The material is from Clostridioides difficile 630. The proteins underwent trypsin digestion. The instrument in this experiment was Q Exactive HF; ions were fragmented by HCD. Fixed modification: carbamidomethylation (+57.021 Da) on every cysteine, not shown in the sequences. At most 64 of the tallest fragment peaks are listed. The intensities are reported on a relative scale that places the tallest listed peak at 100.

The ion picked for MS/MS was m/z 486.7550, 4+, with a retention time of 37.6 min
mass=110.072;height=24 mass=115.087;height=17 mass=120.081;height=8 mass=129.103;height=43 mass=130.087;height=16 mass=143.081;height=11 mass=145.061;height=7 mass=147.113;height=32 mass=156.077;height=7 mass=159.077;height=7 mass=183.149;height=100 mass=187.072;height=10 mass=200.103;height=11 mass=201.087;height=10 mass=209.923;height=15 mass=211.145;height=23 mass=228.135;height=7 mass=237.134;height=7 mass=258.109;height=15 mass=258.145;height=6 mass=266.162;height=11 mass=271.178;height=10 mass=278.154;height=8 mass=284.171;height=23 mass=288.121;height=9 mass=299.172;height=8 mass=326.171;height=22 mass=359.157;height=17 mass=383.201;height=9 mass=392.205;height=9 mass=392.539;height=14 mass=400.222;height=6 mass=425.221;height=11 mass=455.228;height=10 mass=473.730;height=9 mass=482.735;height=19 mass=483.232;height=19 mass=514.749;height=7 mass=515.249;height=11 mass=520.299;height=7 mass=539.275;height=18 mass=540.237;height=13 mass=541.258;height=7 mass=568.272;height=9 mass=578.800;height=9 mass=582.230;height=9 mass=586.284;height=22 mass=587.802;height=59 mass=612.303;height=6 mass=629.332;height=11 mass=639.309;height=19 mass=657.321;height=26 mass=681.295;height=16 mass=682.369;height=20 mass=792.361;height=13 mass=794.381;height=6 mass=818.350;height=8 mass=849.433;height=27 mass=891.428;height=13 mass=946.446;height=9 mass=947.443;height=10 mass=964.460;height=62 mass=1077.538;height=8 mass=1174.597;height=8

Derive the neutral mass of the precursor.
Multiplying (m/z − 1.00728) by 4 gives a neutral mass of 1942.991 Da.

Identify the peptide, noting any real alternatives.
AAGVTGEAIPIN[Deamidated]GGTNHVHK
Certainty: 0.99

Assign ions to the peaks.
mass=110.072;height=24[imm H] mass=115.087;height=17[a2] mass=120.081;height=8[none] mass=129.103;height=43[y1-18] mass=130.087;height=16[y1-17] mass=143.081;height=11[b2] mass=145.061;height=7[none] mass=147.113;height=32[y1] mass=156.077;height=7[none] mass=159.077;height=7[internal TG] mass=183.149;height=100[internal IP-28] mass=187.072;height=10[internal GE] mass=200.103;height=11[b3] mass=201.087;height=10[internal EA] mass=209.923;height=15[none] mass=211.145;height=23[internal IP] mass=228.135;height=7[internal AGV] mass=237.134;height=7[internal HV] mass=258.109;height=15[internal GEA] mass=258.145;height=6[internal GVT] mass=266.162;height=11[y2-18] mass=271.178;height=10[a4] mass=278.154;height=8[none] mass=284.171;height=23[y2] mass=288.121;height=9[internal TGE] mass=299.172;height=8[b4] mass=326.171;height=22[internal PIN[Deamidated]] mass=359.157;height=17[internal TGEA] mass=383.201;height=9[none] mass=392.205;height=9[y11^3+] mass=392.539;height=14[none] mass=400.222;height=6[b5] mass=425.221;height=11[y8^2+] mass=455.228;height=10[none] mass=473.730;height=9[y9-18^2+] mass=482.735;height=19[y9^2+] mass=483.232;height=19[y9^2+ isotope] mass=514.749;height=7[none] mass=515.249;height=11[none] mass=520.299;height=7[y4] mass=539.275;height=18[y10^2+] mass=540.237;height=13[none] mass=541.258;height=7[none] mass=568.272;height=9[b7-18] mass=578.800;height=9[y11-18^2+] mass=582.230;height=9[none] mass=586.284;height=22[b7] mass=587.802;height=59[y11^2+] mass=612.303;height=6[none] mass=629.332;height=11[none] mass=639.309;height=19[b8-18] mass=657.321;height=26[b8] mass=681.295;height=16[none] mass=682.369;height=20[none] mass=792.361;height=13[none] mass=794.381;height=6[none] mass=818.350;height=8[none] mass=849.433;height=27[y8] mass=891.428;height=13[none] mass=946.446;height=9[y9-18] mass=947.443;height=10[y9-17] mass=964.460;height=62[y9] mass=1077.538;height=8[y10] mass=1174.597;height=8[y11]

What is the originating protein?
YmaF family (CD630_36200, Q181M3), residues 44 to 63.